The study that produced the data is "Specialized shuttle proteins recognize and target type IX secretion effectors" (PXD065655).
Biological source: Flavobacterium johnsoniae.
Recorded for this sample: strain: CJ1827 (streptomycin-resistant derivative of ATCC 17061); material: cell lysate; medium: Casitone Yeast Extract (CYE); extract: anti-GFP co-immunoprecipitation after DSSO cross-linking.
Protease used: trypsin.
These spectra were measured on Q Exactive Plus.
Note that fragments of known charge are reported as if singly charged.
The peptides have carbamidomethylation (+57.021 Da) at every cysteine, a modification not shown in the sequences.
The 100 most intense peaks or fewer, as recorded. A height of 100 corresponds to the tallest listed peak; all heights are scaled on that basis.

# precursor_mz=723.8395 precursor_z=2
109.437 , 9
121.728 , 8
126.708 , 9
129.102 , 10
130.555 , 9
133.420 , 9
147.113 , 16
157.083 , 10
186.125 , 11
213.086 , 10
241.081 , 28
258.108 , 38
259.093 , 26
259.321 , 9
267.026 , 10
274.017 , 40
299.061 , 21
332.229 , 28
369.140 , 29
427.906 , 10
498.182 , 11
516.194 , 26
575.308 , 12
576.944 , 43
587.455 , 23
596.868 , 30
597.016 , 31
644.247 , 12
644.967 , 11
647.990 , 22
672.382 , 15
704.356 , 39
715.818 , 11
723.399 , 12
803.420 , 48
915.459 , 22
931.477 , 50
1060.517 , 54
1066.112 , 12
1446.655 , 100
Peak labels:
y1-H2O	129.10
y1	147.11
int. GK	186.13
b2-H2O	241.08
int. QE	258.11
b2	259.09
y3	332.23
b3-H2O	369.14
b4-H2O	498.18
b4	516.19
y5	575.31
b5	644.25
y6	704.36
y7	803.42
y8	931.48
y9	1060.52
precursor	1446.66
Best candidate: (+27.99)-ETQEQVENEGKK - 65% / ET(+27.99)QEQVENEGKK - 20%
Too few site-determining ions to place the modification firmly.
Protein: Carboxyl-terminal processing protease (SAMN05444388_101511, A0A1M5GQG6)
Taxon: Flavobacterium johnsoniae
Precursor neutral mass: 1445.664 Da